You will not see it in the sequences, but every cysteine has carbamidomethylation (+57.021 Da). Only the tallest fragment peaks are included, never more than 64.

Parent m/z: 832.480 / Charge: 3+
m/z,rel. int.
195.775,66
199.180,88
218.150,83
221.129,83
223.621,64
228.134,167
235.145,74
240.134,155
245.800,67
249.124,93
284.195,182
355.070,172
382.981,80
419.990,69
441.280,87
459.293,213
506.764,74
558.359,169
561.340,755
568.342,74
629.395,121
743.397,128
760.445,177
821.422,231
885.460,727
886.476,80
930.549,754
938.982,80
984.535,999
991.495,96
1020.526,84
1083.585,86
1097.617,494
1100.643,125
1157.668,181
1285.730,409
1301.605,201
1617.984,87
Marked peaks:
- y2, 218.150
- y4, 459.293
- y5, 558.359
- y6, 629.395
- y7, 760.445
- y9, 930.549
- y11, 1100.643
- y12, 1157.668
- y14, 1285.730
- b9, 885.460
- b10, 984.535
- b11, 1097.617
- y4-H2O, 441.280
- internal VQ, 228.134
- internal IIG, 284.195
Suggested sequence: AAVKDGETLVIIGAGGLGLMAVQIAK (fairly confident)
PTMs: none | Bonds covered: 12 of 25 | Source protein: NAD-dependent alcohol dehydrogenase (adh2, A0A060HK42) | Position in protein: 173-198 | Observed mass: 2494.418 Da

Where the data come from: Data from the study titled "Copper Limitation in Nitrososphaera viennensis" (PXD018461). Sample origin: Nitrososphaera viennensis EN76. Sample details: strain: EN76; material: cells; treatment: copper limitation (TETA chelator); time: 13 days; extract: TRIzol protein extract. Proteolysis was carried out with trypsin. Data were collected on Q Exactive Plus. Fragments with a clear isotope pattern were recalculated as singly charged ions.